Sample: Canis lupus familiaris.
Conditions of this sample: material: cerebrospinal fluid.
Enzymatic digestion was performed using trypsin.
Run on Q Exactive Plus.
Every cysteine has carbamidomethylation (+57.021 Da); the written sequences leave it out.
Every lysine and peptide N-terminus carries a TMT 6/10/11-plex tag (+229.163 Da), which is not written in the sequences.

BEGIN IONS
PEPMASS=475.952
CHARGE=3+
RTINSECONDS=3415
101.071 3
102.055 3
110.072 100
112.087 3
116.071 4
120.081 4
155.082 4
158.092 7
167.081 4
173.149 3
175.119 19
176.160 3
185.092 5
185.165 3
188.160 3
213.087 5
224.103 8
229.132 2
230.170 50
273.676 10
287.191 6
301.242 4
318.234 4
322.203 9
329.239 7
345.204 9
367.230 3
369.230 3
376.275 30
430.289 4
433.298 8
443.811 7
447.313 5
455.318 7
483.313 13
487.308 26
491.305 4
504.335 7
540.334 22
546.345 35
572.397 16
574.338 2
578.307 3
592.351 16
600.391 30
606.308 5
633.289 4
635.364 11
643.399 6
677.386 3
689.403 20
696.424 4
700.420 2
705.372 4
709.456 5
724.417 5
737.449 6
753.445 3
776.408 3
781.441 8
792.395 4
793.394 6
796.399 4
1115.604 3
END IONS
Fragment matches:
376.275 → y1 +K
592.351 → y3 +DT
689.403 → y4 +P
345.204 → y4^2
329.239 → b1 +V
430.289 → b2 +T
487.308 → b3 +G
600.391 → b4 +L
737.449 → b5 +H
369.230 → b5^2
574.338 → y3-H2O
301.242 → a1
572.397 → a4
709.456 → a5
185.092 → internal PD-CO
213.087 → internal PD
110.072 → immonium H
230.170 → intact tag
Rank 1: VTGLHPDTK
Match confidence: strong
Intensity explained: 54% | Cleavages seen: 7 of 8 | Observed mass: 1424.834 Da | Stretches of unproven order: D7-T8